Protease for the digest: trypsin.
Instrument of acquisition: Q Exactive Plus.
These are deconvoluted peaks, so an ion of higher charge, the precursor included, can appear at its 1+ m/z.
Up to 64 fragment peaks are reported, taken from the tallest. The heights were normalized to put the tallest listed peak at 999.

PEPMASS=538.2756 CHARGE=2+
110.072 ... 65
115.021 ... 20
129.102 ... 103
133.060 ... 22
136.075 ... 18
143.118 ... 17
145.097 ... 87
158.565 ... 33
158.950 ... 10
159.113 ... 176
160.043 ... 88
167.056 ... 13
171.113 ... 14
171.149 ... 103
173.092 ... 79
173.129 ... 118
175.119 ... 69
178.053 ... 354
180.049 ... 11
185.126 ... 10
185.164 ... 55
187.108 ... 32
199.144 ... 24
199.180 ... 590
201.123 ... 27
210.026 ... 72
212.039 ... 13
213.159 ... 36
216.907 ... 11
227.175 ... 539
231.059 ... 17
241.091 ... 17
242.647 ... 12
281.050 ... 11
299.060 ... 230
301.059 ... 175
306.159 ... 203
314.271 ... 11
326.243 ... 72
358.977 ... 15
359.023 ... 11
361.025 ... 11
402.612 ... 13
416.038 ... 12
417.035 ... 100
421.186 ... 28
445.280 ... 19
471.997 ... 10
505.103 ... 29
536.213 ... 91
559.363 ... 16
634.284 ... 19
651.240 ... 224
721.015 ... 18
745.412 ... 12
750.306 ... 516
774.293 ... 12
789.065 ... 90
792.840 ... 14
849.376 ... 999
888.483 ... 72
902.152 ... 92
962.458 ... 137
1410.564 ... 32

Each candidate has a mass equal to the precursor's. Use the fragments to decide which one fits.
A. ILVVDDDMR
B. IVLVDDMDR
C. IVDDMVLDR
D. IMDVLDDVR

A, that is, ILVVDDDMR.

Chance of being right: 99%
Peaks accounted for:
171.149  int. VV-CO
175.119  y1
185.164  int. LV-CO
199.144  int. VV
199.180  a2
213.159  int. LV
227.175  b2
231.059  int. DD
306.159  y2
326.243  b3
421.186  y3
536.213  y4
651.240  y5
750.306  y6
849.376  y7
962.458  y8